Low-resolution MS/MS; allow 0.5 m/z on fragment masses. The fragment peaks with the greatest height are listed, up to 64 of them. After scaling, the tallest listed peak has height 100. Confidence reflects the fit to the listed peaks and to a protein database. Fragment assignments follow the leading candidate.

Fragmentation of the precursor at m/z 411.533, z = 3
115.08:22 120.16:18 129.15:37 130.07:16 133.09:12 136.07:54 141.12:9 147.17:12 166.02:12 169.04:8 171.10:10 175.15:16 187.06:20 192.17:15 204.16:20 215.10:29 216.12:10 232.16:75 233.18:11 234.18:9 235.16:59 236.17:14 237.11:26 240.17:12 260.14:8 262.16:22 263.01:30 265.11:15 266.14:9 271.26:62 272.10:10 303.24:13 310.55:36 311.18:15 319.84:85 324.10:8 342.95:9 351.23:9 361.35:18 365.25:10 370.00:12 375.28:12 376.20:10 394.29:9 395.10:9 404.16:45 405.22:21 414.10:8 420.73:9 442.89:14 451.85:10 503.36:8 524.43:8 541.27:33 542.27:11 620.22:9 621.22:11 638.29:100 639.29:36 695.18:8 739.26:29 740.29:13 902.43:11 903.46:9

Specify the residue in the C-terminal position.
Arginine [R].

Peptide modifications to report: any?
Yes. Reportable: carbamidomethylation on C2.

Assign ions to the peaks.
mz,ion
136.07,immonium Y
175.15,y1
204.16,a2
215.10,y2-NH3
232.16,y2
271.26,y5²⁺
303.24,y3
319.84,y6²⁺
404.16,y4
451.85,y8²⁺
541.27,y5
542.27,y5 13C
638.29,y6
639.29,y6 13C
902.43,y8

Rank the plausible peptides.
  AC[Carbamidomethyl]VYTPHTAGR: confident, 99%

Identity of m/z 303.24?
The annotation at m/z 303.24 is y3, which stands for the last 3 residues (AGR), charge 1+.